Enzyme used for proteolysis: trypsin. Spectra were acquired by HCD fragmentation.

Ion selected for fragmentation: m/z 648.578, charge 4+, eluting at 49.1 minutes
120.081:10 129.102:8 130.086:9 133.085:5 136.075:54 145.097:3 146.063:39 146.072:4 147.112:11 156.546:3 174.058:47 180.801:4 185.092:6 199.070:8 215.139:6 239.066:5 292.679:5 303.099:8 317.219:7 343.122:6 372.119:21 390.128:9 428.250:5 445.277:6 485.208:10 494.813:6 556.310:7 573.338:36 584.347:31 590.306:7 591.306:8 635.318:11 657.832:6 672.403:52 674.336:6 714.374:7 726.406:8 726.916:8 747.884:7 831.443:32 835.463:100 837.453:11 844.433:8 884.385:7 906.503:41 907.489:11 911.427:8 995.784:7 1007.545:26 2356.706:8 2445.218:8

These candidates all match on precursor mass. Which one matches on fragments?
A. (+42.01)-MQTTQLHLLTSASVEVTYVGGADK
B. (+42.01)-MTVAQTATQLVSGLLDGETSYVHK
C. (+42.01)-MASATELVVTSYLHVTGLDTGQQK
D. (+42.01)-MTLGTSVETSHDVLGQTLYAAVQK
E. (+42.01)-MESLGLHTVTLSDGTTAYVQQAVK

Chosen: E ((+42.01)-MESLGLHTVTLSDGTTAYVQQAVK).

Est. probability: 99%
Ion assignments: y1-H2O 129.102 | y1-NH3 130.086 | imm Y 136.075 | a1 146.063 | y1 147.112 | b1 174.058 | internal TL 215.139 | b2 303.099 | y3 317.219 | b3-H2O 372.119 | b3 390.128 | y4-NH3 428.250 | y4 445.277 | b4-H2O 485.208 | y5-NH3 556.310 | y5 573.338 | y6 672.403 | y7 835.463 | y8 906.503 | b8 911.427 | y9 1007.545 | b23 2445.218